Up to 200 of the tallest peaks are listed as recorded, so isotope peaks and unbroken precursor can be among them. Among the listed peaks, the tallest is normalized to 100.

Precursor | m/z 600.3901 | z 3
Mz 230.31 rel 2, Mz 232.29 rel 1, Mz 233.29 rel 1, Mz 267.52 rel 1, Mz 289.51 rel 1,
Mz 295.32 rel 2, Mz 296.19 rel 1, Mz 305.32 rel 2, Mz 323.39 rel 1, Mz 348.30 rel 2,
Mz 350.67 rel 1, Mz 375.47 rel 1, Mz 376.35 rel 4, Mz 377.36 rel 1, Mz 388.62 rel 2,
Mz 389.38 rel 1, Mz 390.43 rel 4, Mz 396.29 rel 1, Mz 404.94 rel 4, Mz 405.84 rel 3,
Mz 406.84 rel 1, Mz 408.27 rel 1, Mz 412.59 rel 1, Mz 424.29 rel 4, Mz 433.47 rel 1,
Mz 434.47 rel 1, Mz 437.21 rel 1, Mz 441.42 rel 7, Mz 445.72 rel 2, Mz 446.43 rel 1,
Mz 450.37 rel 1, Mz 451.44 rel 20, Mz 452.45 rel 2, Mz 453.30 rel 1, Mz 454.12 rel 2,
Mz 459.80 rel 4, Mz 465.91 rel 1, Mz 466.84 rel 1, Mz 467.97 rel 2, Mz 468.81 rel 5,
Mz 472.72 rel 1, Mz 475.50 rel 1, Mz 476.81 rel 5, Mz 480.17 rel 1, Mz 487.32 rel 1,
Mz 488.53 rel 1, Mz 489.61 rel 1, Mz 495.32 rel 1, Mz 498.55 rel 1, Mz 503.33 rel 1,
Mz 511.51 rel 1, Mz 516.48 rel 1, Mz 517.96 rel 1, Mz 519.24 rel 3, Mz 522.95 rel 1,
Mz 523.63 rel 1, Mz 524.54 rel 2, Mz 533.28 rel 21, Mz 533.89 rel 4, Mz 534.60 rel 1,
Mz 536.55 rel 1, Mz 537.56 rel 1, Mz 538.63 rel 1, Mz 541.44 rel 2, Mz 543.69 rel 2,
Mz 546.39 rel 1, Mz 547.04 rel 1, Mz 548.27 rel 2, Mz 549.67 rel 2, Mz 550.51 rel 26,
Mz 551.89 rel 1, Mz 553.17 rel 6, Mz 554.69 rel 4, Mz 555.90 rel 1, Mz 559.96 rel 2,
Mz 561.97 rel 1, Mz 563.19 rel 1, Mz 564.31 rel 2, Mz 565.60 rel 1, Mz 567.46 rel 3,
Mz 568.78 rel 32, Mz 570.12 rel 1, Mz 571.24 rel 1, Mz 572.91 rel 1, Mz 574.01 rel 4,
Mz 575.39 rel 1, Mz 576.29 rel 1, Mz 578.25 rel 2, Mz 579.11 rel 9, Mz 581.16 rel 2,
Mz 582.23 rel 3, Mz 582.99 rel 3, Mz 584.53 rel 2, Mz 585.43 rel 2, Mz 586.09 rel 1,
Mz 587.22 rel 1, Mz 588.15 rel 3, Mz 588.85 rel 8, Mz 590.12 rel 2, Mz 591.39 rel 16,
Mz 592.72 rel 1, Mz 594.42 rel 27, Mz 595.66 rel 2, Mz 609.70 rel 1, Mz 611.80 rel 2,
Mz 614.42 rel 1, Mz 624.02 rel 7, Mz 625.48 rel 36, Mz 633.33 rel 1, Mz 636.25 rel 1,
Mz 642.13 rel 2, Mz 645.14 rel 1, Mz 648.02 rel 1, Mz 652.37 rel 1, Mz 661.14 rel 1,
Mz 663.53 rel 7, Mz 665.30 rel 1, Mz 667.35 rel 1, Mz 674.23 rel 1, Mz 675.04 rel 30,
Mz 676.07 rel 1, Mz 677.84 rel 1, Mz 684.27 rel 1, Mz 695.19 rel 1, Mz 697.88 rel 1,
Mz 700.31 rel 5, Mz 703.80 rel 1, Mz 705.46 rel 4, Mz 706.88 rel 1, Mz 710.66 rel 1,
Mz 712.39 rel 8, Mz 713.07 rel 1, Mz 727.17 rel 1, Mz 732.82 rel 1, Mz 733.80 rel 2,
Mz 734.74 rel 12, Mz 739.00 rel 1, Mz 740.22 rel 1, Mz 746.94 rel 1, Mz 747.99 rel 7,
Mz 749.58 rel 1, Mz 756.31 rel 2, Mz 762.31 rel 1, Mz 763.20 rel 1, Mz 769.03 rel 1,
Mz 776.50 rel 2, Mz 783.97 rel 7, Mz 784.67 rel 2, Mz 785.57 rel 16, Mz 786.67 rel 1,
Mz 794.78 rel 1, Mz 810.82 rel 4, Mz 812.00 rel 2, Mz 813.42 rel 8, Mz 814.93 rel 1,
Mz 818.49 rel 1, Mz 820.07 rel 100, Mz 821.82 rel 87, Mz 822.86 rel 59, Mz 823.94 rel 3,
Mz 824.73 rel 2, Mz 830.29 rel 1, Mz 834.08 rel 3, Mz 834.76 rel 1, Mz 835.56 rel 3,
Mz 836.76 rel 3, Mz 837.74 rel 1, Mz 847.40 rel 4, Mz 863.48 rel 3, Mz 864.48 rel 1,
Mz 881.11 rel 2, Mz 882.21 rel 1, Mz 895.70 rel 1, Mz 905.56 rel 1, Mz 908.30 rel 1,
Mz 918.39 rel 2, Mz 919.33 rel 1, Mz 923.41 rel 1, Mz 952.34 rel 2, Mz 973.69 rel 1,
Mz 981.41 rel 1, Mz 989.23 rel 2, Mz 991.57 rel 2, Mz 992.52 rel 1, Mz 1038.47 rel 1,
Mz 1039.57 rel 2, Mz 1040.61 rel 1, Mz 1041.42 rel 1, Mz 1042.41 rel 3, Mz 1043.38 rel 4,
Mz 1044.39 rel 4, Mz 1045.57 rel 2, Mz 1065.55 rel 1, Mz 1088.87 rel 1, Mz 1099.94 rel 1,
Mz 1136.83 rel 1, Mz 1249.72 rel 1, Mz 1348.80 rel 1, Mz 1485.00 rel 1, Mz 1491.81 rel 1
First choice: (tmtpro)-AK(tmtpro)QEALVK(tmtpro) (almost certain, 99%)
Mods: a TMTpro tag on the N-terminus, a TMTpro tag on K2 and a TMTpro tag on K8
Monoisotopic mass: 1798.1498 Da
Error: -0.7 ppm
Bond coverage: 6 of 7
Source protein: Protein FAM50A (FAM50A, Q14320)
Organism: Homo sapiens
Neutral mass: 1798.148 Da
Order not fixed by the main ion series: Q3-E4
Fragment ions: b1 at 376.35; b1 isotope at 377.36; b2^2+ at 404.94; y1 at 451.44; y1 isotope at 452.45; b4^2+ or y2-17 at 533.28; y2 at 550.51; b5^2+ at 568.78; precursor-18^3+ at 594.42; b6^2+ at 625.48; y3 at 663.53; b7^2+ at 675.04; y7^2+ at 712.39; y4 at 734.74; y6 at 991.57; y6 isotope at 992.52

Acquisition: Origin (species): Homo sapiens. Experimental condition: material: cultured cells; health: pancreatic ductal adenocarcinoma (KRAS mutant); extract: total peptides (global proteome); multiplexed conditions: SCH772984 1 uM vs vehicle (DMSO), 1 h and 24 h; fraction: 16. Enzyme used for proteolysis: trypsin. Note that the data were acquired on Orbitrap Fusion Lumos with CID fragmentation. The fragment scans are low resolution (about ±0.5 m/z).